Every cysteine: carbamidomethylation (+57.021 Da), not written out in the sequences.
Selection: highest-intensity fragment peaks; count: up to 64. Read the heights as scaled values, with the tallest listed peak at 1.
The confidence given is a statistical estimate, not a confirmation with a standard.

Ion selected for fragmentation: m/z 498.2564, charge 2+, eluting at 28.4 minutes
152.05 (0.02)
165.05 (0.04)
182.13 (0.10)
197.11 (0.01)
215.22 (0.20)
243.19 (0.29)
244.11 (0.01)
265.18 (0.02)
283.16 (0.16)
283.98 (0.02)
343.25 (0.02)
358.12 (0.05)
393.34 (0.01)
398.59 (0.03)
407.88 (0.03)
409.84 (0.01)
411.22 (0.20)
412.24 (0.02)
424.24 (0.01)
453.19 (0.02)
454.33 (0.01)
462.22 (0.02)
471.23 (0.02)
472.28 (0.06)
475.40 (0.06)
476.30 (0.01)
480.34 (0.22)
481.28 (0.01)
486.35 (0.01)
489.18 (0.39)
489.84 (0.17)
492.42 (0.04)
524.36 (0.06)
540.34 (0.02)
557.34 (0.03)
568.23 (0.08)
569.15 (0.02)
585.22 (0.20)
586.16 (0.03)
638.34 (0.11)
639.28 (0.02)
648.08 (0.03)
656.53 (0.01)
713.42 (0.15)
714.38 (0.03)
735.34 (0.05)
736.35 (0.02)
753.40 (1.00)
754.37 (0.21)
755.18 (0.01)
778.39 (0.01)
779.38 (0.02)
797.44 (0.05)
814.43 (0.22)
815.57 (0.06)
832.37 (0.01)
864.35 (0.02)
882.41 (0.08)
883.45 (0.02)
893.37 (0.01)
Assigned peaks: {"182.13": "y1", "283.16": "y2", "411.22": "y3", "524.36": "y4", "638.34": "y5", "753.40": "y6", "882.41": "y7", "243.19": "b2", "358.12": "b3", "472.28": "b4", "585.22": "b5", "713.42": "b6", "814.43": "b7", "165.05": "y1-NH3", "735.34": "y6-H2O", "568.23": "b5-NH3", "797.44": "b7-NH3", "215.22": "a2", "557.34": "a5", "489.18": "p-H2O++", "412.24": "y3 isotope", "569.15": "b5-NH3 isotope", "586.16": "b5 isotope", "639.28": "y5 isotope", "714.38": "b6 isotope", "754.37": "y6 isotope", "815.57": "b7 isotope", "883.45": "y7 isotope"}
Potential peptides:
1) LEDNIKTY: confident
Modifications: none
Chemical formula: C44H70N10O16
Monoisotopic mass: 994.4971 Da
Matched intensity: 81%
Protein's organism: Homo sapiens
Measured neutral mass: 994.498 Da
Stretches of unproven order: none

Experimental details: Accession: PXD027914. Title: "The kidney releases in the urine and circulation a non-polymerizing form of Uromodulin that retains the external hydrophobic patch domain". The sample material stems from Homo sapiens. Conditions of this sample: method: Orbitrap Fusion Lumos, chymotrypsin digest, CID. Digestion enzyme: chymotrypsin. Fragmentation used: CID. The fragment scans are low resolution (about ±0.5 m/z).